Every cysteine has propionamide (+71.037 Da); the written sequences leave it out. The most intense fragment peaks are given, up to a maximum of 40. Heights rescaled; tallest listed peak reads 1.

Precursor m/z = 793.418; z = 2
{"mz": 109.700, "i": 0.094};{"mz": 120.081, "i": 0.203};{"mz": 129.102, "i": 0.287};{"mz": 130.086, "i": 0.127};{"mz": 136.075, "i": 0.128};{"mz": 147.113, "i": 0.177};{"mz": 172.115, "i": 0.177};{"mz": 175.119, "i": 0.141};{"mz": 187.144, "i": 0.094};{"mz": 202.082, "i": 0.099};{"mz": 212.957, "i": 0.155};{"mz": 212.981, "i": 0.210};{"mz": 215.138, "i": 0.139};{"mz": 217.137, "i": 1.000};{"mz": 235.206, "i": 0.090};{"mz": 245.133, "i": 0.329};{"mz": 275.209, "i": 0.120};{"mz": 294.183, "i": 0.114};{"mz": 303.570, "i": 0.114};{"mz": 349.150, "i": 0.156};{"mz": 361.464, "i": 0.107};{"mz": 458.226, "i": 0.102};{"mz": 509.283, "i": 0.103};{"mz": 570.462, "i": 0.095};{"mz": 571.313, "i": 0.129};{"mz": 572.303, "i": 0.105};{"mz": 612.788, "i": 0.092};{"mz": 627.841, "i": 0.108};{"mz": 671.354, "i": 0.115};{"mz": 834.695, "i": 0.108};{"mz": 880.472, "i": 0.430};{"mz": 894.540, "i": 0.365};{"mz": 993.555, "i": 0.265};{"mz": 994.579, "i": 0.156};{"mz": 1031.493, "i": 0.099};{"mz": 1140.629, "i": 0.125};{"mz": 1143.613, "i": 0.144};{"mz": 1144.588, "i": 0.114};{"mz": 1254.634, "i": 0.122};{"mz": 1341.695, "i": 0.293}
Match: MLSNFLTEDLFKK - near certain, 99%
Cleavages seen: 7 of 12
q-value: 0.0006
Measured neutral mass: 1584.821 Da
Order not shown by the fragments: M1-L2, T7-F11
Matched peaks:
| m/z | ion |
|---|---|
| 147.113 | y1+ |
| 275.209 | y2+ |
| 880.472 | y7+ |
| 993.555 | y8+ |
| 1140.629 | y9+ |
| 627.841 | y10++ |
| 1341.695 | y11+ |
| 671.354 | y11++ |
| 245.133 | b2+ |
| 129.102 | y1-H2O+ |
| 130.086 | y1-NH3+ |
| 217.137 | a2+ |
| 187.144 | int. LT-CO |
| 202.082 | int. SN |
| 215.138 | int. LT |
| 349.150 | int. SNF |
| 120.081 | imm(F) |

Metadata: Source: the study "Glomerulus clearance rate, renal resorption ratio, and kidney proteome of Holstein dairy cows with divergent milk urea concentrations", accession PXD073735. Organism of origin: Bos taurus. Conditions of this sample: strain: German Holstein; material: kidney cortex and medulla; medium: total mixed ration, 15% crude protein. The protease used was trypsin. Acquired on Q Exactive HF.